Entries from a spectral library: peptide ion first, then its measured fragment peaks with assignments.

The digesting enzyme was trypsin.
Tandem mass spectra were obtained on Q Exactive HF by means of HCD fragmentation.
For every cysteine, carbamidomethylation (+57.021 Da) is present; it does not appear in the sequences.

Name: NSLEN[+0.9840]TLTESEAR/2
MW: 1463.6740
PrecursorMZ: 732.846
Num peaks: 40
102.0049 52
109.4666 55
160.8787 63
170.5475 59
173.1290 74 int(SL-CO)
174.0872 91 a2
175.1200 62 y1
180.2976 56
199.0710 54
201.1221 67 int(SL)
202.0812 300 b2
215.1397 75 int(TL)
243.1327 76 int(LE)
246.1563 66 y2
270.1444 71
287.1701 66 a3
297.1550 195 b3-H2O
298.1371 68 b3-NH3
303.8735 72
315.1650 301 b3
403.0976 61
413.2088 52
432.7493 69
443.7418 65
462.2272 166 y4
591.2703 133 y5
606.2468 55
607.6791 63
692.3178 249 y6
723.8327 80 precursor-H2O²⁺
755.3967 81
805.3998 371 y7
806.3934 78
906.4589 266 y8
954.5156 61
1004.4618 81 y9-NH3
1021.4760 999 y9
1132.4993 163 y10-H2O
1150.5138 788 y10
1263.5940 142 y11
Match confidence: very high, 99%

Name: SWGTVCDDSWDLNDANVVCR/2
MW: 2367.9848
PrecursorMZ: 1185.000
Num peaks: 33
175.1181 194 y1
204.0851 210
274.1169 166 b2
335.1482 488 y2
414.1747 312 b4-H2O
432.1845 263 b4
434.1536 134
434.2162 681 y3
495.2300 200
503.2567 210
513.2422 294 b5-H2O
519.8552 154
533.2822 167 y4
647.3274 342 y5
693.9673 188
718.3575 579 y6
833.3880 372 y7
884.1276 145
947.4371 645 y8
948.4182 323
984.9227 169
1060.5066 429 y9
1175.5441 760 y10
1176.4994 470 precursor-NH3²⁺
1361.6099 296 y11
1362.6177 307 y11 isotope
1448.6373 458 y12
1563.6885 279 y13
1678.7042 421 y14
1679.6813 400
1821.7139 220 y15-NH3
1838.7229 999 y15
1937.7913 253 y16
Match confidence: very high, 99%

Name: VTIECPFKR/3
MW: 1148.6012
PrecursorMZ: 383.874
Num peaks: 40
84.0811 157 K-NH3 immonium
86.0967 687 L/I immonium
104.0528 76
120.0807 984 F immonium
128.1068 218
129.0659 72
129.1021 529
130.0861 114
133.0429 155 C(cam) immonium
133.0606 110
136.0755 384
147.1124 232
173.1284 349 a2
175.1187 228 y1
187.1437 933 int(TI-CO)
197.1277 87 int(TI-H2O)
201.1232 260 b2
215.1387 322 int(TI)
233.1636 109
235.1077 101
243.1347 124 int(IE)
262.1385 88
274.1701 75 y4²⁺
290.0788 83 int(EC)
294.1794 76
354.1859 209 y5²⁺
379.2139 70
393.7199 115
409.7007 242 y6-H2O²⁺
418.7067 213 y6²⁺
475.2474 227 y7²⁺
505.2329 245
522.3196 78
525.7714 188 y8²⁺
547.3332 797 y4
609.3184 107
620.2658 344
707.3633 573 y5
818.3934 81 y6-H2O
836.4063 999 y6
Match confidence: very high, 99%